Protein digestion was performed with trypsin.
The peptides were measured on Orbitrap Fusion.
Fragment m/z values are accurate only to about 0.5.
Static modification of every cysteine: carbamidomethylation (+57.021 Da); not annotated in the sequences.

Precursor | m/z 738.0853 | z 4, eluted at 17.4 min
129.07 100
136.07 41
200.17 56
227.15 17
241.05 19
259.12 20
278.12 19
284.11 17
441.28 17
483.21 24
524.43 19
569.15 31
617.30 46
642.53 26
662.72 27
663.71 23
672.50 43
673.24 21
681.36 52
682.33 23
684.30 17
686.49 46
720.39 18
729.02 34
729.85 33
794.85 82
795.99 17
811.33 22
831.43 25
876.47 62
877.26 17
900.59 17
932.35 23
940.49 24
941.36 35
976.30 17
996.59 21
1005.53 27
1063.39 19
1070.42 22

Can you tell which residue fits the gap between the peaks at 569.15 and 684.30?
Gap of 115.15 observed, consistent with residue mass 115.03 for aspartate (D).

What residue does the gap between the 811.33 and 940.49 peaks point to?
The gap equals 129.16 and corresponds to glutamate (E), which has a residue mass of 129.04.

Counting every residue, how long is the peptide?
Length: 25 residues.

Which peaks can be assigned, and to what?
y4 at 569.15 | y5 +D at 684.30 | y10^2 at 617.30 | y14^2 at 876.47 | y15^2 +E at 941.36 | y16^2 +E at 1005.53 | y17^2 +E at 1070.42 | b2 +AK at 200.17 | b5 +PDA at 483.21 | b6^2 +A at 278.12 | b8 +QE at 811.33 | b9 +E at 940.49 | b12^2 +EEY at 681.36 | y1-18 at 129.07 | y2-17 at 259.12 | y16-18^2 at 996.59 | b12-18^2 at 672.50 | y8^2 or y13-18^3 at 524.43 | y13^2 or b14^2 at 794.85 | y15-17^2 or y15-18^2 at 932.35 | Y immonium at 136.07

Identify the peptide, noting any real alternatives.
#1 AKPDAAQEEEEYNLQADFTDDHREK 0.99

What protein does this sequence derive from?
RH42110p (Dmel\CG11123, Q7JX95, Drosophila melanogaster), residues 157 to 181.

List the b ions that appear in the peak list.
b2, b5, b6, b8, b9 and b12.

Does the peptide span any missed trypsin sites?
The number of missed sites is 1: after R23.